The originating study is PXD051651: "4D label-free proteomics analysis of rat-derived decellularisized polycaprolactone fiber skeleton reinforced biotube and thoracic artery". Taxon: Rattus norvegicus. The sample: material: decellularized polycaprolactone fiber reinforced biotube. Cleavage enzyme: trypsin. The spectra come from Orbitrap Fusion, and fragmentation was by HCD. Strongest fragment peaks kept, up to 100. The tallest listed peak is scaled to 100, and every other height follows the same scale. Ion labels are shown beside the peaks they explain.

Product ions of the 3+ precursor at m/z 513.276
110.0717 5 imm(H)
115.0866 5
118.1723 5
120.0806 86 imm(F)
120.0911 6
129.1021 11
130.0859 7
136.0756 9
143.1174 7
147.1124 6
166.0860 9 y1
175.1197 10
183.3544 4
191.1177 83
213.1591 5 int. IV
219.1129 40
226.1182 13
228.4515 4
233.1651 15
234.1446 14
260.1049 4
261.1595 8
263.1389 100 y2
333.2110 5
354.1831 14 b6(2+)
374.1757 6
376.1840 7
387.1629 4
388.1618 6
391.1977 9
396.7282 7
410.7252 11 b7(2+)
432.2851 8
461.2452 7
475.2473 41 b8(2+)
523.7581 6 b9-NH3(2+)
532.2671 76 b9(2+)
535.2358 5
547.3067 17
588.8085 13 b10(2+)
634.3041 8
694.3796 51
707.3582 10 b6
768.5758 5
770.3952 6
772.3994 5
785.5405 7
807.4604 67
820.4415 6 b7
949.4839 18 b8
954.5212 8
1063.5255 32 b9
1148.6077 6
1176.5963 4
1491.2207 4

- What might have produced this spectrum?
  RAHLNDLENIVPF (0.99)

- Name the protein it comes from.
  Microsomal glutathione S-transferase 1 (Mgst1, P08011), residues 74 to 86.

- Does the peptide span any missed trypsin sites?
  Cleavage was missed after R1, for a total of 1.

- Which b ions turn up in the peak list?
  b6, b7, b8, b9 and b10.